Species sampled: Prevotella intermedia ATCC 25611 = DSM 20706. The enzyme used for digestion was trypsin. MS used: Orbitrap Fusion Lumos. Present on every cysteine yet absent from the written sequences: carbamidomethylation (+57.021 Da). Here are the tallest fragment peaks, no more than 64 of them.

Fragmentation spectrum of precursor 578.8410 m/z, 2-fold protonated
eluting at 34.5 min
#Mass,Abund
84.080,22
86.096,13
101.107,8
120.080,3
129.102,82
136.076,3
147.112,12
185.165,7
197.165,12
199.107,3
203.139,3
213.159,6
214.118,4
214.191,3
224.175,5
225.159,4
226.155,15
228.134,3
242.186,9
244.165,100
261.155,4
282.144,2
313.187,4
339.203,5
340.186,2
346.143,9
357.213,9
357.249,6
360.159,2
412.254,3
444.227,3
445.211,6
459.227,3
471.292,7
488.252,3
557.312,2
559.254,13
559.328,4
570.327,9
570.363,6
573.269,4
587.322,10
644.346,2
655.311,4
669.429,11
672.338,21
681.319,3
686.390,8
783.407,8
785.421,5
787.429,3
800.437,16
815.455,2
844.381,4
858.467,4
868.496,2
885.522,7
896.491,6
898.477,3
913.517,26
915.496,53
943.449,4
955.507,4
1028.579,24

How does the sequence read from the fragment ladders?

Since the precursor at m/z 578.8410 has charge 2+, its neutral mass is 1155.667 Da.

y series | from C-terminus | start H2O + H+ (19.018):
y1 147.112: +128.094 = K
y2 244.165: +97.053 = P
y3 357.249: +113.084 = L/I
y4 471.292: +114.043 = N
y5 570.363: +99.071 = V
y6 669.429: +99.066 = V
y8 915.496: +246.067 = a mass that would fit D + M
y9 1028.579: +113.083 = L/I
Spacing between the final y ion and MH+: 128.10 = K

b-ion series, N-terminus onward, starting at 1.007 (a proton):
b2 242.186: +241.179 = a mass that would fit K + L/I
b3 357.213: +115.027 = D
b4 488.252: +131.039 = M
b5 587.322: +99.070 = V
b6 686.390: +99.068 = V
b7 800.437: +114.047 = N
b8 913.517: +113.080 = L/I
MH+ less water exceeds the last b ion by 225.15, corresponding to a mass that would fit K + P

The matching peptide is KIDMVVNIPK; 1155.669 Da is its calculated mass. The ladders do not distinguish L from I.

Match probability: 99%
Fragment matches:
mz,ion
147.11,y1
244.17,y2
357.25,y3
471.29,y4
570.36,y5
669.43,y6
915.50,y8
1028.58,y9
242.19,b2
357.21,b3
488.25,b4
587.32,b5
686.39,b6
800.44,b7
913.52,b8
129.10,y1-H2O
226.16,y2-H2O
898.48,y8-NH3
224.18,b2-H2O
225.16,b2-NH3
339.20,b3-H2O
340.19,b3-NH3
783.41,b7-NH3
896.49,b8-NH3
101.11,a1
214.19,a2
559.33,a5
885.52,a8
570.33,precursor-NH3 2+
214.12,int. VN
228.13,int. NI
313.19,int. VVN
346.14,int. DMV
360.16,int. IDM
444.23,int. MVVN
445.21,int. DMVV
459.23,int. IDMV
84.08,K-NH3 immonium
86.10,L/I immonium